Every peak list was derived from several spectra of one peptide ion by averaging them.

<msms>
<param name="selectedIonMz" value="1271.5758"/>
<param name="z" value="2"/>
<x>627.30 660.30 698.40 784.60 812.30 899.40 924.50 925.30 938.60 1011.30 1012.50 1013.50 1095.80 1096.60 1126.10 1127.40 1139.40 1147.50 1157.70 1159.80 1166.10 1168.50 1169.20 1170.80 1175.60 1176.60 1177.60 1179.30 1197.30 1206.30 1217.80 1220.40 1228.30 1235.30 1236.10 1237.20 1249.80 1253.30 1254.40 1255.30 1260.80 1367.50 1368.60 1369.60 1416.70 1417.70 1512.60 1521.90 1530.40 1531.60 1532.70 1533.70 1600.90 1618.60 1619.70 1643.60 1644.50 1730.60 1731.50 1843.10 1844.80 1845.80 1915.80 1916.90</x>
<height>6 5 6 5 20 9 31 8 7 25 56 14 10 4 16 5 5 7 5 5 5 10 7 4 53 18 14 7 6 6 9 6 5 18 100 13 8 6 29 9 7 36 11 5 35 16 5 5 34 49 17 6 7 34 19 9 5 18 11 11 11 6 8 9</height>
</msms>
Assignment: TYRDYLSLYLQDSPEAC[Carbamidomethyl]DYGL
Estimated probability: 99%
Could also be: none
Cleavages seen: 12 of 20 | Protein: Glutathione S-transferase omega-1 (Gsto1, Q9Z339) | Protein positions: 221-241
Peak annotations: y5 = 627.30, y6 = 698.40, b6 = 812.30, b7 = 899.40, y8 = 924.50, y9 = 1011.30, b8 = 1012.50, b8 13C = 1013.50, b18^2 = 1095.80, y10 = 1126.10, y19^2 = 1139.40, a9 = 1147.50, b9 = 1175.60, b9 13C = 1176.60, y11 = 1254.40, y11 13C = 1255.30, y12 = 1367.50, y12 13C = 1368.60, b11 = 1416.70, b11 13C = 1417.70, y13-18 = 1512.60, y13 = 1530.40, b12 = 1531.60, b12 13C = 1532.70, b13 = 1618.60, b13 13C = 1619.70, y14 = 1643.60, y14 13C = 1644.50, y15 = 1730.60, y15 13C = 1731.50, b15 = 1844.80, b15 13C = 1845.80, b16 = 1915.80, b16 13C = 1916.90

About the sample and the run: Taxonomy: Rattus norvegicus. Precursors were fragmented using CID. MS2 resolution: low (0.5 m/z tolerance).